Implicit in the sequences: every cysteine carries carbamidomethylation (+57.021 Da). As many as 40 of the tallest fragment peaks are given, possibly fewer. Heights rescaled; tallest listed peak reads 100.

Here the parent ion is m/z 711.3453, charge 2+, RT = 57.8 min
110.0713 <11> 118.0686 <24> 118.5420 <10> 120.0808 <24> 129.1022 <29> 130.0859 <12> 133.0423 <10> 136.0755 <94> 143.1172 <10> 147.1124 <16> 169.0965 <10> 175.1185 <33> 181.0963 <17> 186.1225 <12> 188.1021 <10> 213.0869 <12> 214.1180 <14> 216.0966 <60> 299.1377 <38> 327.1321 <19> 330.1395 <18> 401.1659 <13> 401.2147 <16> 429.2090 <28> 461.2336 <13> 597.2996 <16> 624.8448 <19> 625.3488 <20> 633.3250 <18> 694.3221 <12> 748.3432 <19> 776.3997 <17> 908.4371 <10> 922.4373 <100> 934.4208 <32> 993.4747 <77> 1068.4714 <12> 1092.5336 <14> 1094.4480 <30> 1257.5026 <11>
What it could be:
1. NTNVAPNYFPER (prob. 99%)
Precursor mass error: +1.8 ppm; Protein: Malectin-like domain-containing protein (AXG93_1962s1620, A0A176WG82); Location: 288-299; Organism: Marchantia polymorpha; Precursor neutral mass: 1420.676 Da; Stretches of unproven order: N1-T2, N7-F9, P10-E11
Peak assignments: {"120.0808": "F immonium", "136.0755": "Y immonium", "169.0965": "int(AP)", "175.1185": "y1", "186.1225": "int(NV-CO)", "188.1021": "a2", "214.1180": "int(NV)", "216.0966": "b2", "330.1395": "b3", "401.2147": "y3", "429.2090": "b4", "597.2996": "b6", "922.4373": "y7", "993.4747": "y8", "1092.5336": "y9"}

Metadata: This sample is of Marchantia polymorpha origin. Experimental condition: run type: fraction series; material: thallus with rhizoids; pooled conditions: Tak-1, Tak-2, Mpfer-1, Mpmri-1; extract: strong cation exchange fractionation; fraction: SCX fraction 7. Enzyme used for proteolysis: trypsin. Fragmentation: HCD; instrument: Q Exactive Plus.